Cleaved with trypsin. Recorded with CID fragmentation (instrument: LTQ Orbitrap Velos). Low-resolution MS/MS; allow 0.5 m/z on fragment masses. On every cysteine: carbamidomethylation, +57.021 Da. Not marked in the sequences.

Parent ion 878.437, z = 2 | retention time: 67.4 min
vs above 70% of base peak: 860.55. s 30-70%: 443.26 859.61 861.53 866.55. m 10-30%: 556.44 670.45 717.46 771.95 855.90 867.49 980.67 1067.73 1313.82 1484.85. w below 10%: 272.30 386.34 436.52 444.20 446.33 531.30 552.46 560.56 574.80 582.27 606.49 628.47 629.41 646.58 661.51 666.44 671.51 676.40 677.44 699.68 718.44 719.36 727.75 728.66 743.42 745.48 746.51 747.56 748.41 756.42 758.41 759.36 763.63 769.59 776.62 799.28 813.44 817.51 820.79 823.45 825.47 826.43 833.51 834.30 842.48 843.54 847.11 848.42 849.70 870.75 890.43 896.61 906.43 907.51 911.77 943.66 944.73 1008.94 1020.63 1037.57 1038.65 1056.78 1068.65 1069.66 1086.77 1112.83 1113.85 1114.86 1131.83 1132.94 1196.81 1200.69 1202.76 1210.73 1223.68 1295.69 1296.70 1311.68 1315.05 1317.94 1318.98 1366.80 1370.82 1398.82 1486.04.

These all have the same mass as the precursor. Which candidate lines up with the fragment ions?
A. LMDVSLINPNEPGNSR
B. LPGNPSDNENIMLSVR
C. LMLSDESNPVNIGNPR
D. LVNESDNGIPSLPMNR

(C)
b and y ions with a match: 4 for A, 2 for B, 22 for C and 2 for D.

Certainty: near certain, 99%
Identified fragments:
- 272.30: y2
- 386.34: y3
- 443.26: y4
- 556.44: y5
- 670.45: y6
- 769.59: y7
- 866.55: y8
- 980.67: y9
- 1067.73: y10
- 1196.81: y11
- 1311.68: y12
- 1398.82: y13
- 776.62: b7
- 890.43: b8
- 1086.77: b10
- 1200.69: b11
- 1313.82: b12
- 1370.82: b13
- 1484.85: b14
- 758.41: b7-H2O
- 1295.69: b12-H2O
- 1296.70: b12-NH3
- 661.51: a6
- 748.41: a7
- 444.20: y4 iso1
- 867.49: y8 iso1
- 1486.04: b14 iso1